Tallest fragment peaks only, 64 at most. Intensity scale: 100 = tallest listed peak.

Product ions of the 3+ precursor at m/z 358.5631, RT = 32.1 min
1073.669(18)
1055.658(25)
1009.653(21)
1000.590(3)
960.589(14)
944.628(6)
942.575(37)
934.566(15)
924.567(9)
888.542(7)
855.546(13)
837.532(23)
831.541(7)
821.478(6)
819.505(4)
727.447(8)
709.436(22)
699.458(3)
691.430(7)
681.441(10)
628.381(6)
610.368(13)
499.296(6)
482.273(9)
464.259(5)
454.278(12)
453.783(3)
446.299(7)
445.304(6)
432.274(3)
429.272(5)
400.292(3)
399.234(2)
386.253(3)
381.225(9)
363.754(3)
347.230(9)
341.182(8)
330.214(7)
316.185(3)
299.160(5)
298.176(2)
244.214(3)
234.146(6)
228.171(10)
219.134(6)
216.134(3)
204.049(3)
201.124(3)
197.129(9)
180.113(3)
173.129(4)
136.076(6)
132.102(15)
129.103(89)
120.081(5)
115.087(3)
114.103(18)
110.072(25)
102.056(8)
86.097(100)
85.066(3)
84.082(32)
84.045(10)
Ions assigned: immonium E-18 84.045, immonium K-17 84.082, immonium L/I 86.097, a1 102.056, y1 132.102, y2-18 201.124, internal-KS 216.134, y2 219.134, internal-KV 228.171, y3 347.230, b3-18 381.225, internal-RTK 386.253, b3 399.234, y4-17 429.272, y4 446.299, b4-18 482.273, b5-18 610.368, b5 628.381, b6-18 709.436, b6 727.447, y7 831.541, b7-18 837.532, b7 855.546, b8-18 924.567, b8 942.575, y8 944.628, p 1073.669
Proposed peptides:
1) ELRTKVKSL, probability 99%
Modified residues: none | Molecular formula: C47H88N14O14 | Precursor error: +6.5 ppm | Bonds covered: 7 of 8 | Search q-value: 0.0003 | Protein: WD repeat, SAM and U-box domain-containing protein 1 (WDSUB1, Q8N9V3) | Position in protein: 392-400 | Taxon: Homo sapiens | Observed mass: 1072.667 Da | Residues whose order the peaks leave open: T4-K5

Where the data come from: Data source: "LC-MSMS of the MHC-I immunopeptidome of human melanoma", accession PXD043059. Sample organism: Homo sapiens. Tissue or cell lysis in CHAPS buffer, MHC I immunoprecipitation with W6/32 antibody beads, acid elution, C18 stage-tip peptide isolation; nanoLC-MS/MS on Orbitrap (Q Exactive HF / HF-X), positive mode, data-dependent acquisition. Recorded for this sample: extract: MHC class I immunoprecipitated peptides. Peptides analyzed as is, no protease digest.